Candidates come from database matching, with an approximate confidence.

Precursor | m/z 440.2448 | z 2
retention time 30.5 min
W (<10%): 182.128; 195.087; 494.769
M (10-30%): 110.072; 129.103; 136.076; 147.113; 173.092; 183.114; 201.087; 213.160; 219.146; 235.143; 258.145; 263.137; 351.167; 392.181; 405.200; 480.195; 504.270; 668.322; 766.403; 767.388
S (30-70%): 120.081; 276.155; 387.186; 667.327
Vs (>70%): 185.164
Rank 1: IVYVEEK
Estimated confidence: firm, 99%
Could also be: none
Mods: none; Chemical formula: C41H66N8O13; Cleavages seen: 6 of 6; Source protein: Protein-glutamine gamma-glutamyltransferase K (TGM1, P22735); Residues: 515-521; Species: Homo sapiens; Residues whose order the peaks leave open: none
Interpreted peaks: 129.103 is y_1-H2O; 136.076 is Y immonium; 147.113 is y_1; 185.164 is a_2; 213.160 is b_2; 235.143 is int VY-CO; 258.145 is y_2-H2O; 263.137 is int VY; 276.155 is y_2; 387.186 is y_3-H2O; 392.181 is int YVE; 405.200 is y_3; 504.270 is y_4; 667.327 is y_5; 766.403 is y_6

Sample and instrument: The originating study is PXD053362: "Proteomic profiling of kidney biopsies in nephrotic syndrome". Sample origin: Homo sapiens. Conditions of this sample: material: laser-microdissected kidney biopsy tissue (FFPE); clinical group: idiopathic nephrotic syndrome. Digest: trypsin. Spectra were acquired by HCD fragmentation; the instrument was Orbitrap Exploris 480.